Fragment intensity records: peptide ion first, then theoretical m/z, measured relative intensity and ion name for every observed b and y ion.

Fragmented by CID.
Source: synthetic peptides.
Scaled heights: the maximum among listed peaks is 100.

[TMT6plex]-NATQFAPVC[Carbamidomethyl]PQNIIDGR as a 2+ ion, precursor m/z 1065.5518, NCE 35
1268.642=100[y11]  862.462=98[b6]  791.425=57[b5]  1339.679=38[y12]  644.357=32[b4]  912.490=30[y8]
1898.963=24[b15]  1218.614=18[b9]  1486.747=18[y13]  516.298=11[b3]  959.515=9[b7]  344.213=8[b1]
415.250=8[b2]  1072.520=7[y9]  1614.806=5[y14]  1715.853=5[y15]  687.378=4[y6]  1786.891=4[y16]
573.336=3[y5]  1171.589=3[y10]  1443.725=3[b11]  1557.768=3[b12]  1783.936=3[b14]  1955.985=3[b16]
347.167=2[y3]  460.251=2[y4]  743.877=2[y13++]  893.949=2[y16++]  1670.852=2[b13]  586.298=1[y10++]
670.343=1[y12++]  807.906=1[y14++]  815.437=1[y7]

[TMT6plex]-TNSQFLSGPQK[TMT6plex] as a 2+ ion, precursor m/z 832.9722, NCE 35
745.441=100[y5]  920.504=63[b6]  658.409=61[y4]  807.420=49[b5]  660.351=42[b4]  376.276=41[y1]
1005.593=41[y7]  1007.536=41[b7]  601.387=39[y3]  858.525=32[y6]  1064.557=25[b8]  1334.727=23[y10]
1289.669=21[b10]  445.261=15[b2]  532.293=14[b3]  1133.652=11[y8]  1220.684=11[y9]  504.334=8[y2]
331.218=4[b1]  1161.610=4[b9]  567.329=2[y8++]  503.300=1[y7++]

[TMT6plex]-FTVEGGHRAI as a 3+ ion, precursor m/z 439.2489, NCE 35
305.675=100[y6++]  577.355=83[b3]  610.342=70[y6]  478.286=55[b2]  706.397=42[b4]  479.253=24[b7++]
739.385=23[y7]  248.653=20[y4++]  496.299=20[y4]  370.196=17[y7++]  553.320=17[y5]  592.822=17[b9++]
359.240=16[y3]  277.164=15[y5++]  557.304=10[b8++]  377.239=6[b1]  820.440=6[b6]  763.419=5[b5]
419.730=3[y8++]  203.139=2[y2]  470.254=2[y9++]

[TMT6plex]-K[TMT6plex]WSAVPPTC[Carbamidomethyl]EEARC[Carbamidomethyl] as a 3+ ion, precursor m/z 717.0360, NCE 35
560.232=100[y9++]  515.826=62[b5++]  1119.456=62[y9]  1030.645=52[b5]  466.292=51[b4++]  430.773=34[b3++]
1022.403=19[y8]  664.272=17[y5]  931.577=16[b4]  872.461=15[b11++]  406.187=11[y3]  511.705=10[y8++]
663.403=9[b8++]  587.428=7[b1]  535.229=6[y4]  564.352=6[b6++]  807.939=6[b10++]  824.303=6[y6]
925.350=6[y7]  387.257=5[b2++]  688.800=5[y12++]  860.539=4[b3]  294.218=3[b1++]  773.507=3[b2]
1218.524=3[y10]  609.766=2[y10++]  907.979=2[b12++]  986.030=2[b13++]  1289.561=2[y11]  612.879=1[b7++]
1376.593=1[y12]

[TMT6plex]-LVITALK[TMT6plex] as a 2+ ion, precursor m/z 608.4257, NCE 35
774.529=100[y5]  442.323=93[b2]  661.445=91[y4]  873.597=86[y6]  343.254=73[b1]  555.407=67[b3]
376.276=46[y1]  489.360=44[y2]  560.397=39[y3]  656.454=33[b4]  727.492=30[b5]  840.576=23[b6]

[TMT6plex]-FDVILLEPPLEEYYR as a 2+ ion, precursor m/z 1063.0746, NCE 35
817.502=100[b5]  492.266=87[b2]  704.418=81[b4]  930.586=75[b6]  591.334=53[b3]  1195.563=46[y9]
1421.731=40[y11]  1308.647=38[y10]  1066.520=24[y8]  1534.815=21[y12]  1633.884=19[y13]  630.288=16[y4]
501.246=15[y3]  969.468=14[y7]  377.239=9[b1]  1748.911=7[y14]  1156.682=6[b8]  872.415=5[y6]
1951.030=3[b14]  711.369=2[y11++]  759.331=2[y5]  1495.861=2[b11]  1624.904=2[b12]  338.182=1[y2]

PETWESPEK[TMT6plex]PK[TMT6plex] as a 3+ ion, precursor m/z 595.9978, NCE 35
780.445=100[y9++]  572.361=89[y6++]  528.845=69[y5++]  730.304=54[b6]  636.882=50[y7++]  473.328=28[y2]
657.332=20[b9++]  514.230=13[b4]  643.272=12[b5]  844.967=11[y10++]  227.103=10[b2]  328.150=8[b3]
415.797=7[y3++]  480.318=4[y4++]  376.276=3[y1]  827.357=2[b7]  830.586=2[y3]  705.859=1[b10++]